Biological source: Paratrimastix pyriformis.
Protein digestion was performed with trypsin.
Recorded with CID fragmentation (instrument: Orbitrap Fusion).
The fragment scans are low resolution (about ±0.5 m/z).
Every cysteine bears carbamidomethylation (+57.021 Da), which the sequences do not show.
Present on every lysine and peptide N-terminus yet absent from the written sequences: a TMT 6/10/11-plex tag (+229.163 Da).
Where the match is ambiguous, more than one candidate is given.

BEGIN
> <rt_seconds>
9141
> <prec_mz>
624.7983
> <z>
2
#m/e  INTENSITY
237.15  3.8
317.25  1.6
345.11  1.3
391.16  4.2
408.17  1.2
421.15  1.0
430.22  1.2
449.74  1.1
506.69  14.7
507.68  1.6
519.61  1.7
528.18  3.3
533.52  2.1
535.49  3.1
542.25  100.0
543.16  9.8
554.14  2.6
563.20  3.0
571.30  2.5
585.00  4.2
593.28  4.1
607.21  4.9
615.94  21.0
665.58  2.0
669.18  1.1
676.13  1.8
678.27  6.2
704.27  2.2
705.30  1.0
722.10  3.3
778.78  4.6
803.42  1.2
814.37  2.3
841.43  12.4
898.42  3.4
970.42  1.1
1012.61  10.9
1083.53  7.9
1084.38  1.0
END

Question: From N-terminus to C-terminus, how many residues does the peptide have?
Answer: Its length is 8 residues.

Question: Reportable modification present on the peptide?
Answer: No reportable modification.

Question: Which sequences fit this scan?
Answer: FWDYGNAF
Chance of being right: 99%
Could also be: none in contention

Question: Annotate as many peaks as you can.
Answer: {"y(2)+": 237.15, "y(4)-NH3+": 391.16, "b(2)+": 563.20, "y(5)+": 571.30, "prec-H2O++": 615.94, "b(3)+": 678.27, "b(4)+": 841.43, "b(5)+": 898.42, "b(6)+": 1012.61, "b(7)+": 1083.53, "b(7)+ 13C": 1084.38}

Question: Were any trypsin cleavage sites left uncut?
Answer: No.

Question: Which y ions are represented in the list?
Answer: y2 and y5.

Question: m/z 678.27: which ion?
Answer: Peak at m/z 678.27, assigned b(3)+: the first 3 residues (FWD), charge 1+.

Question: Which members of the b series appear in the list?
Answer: b2, b3, b4, b5, b6 and b7.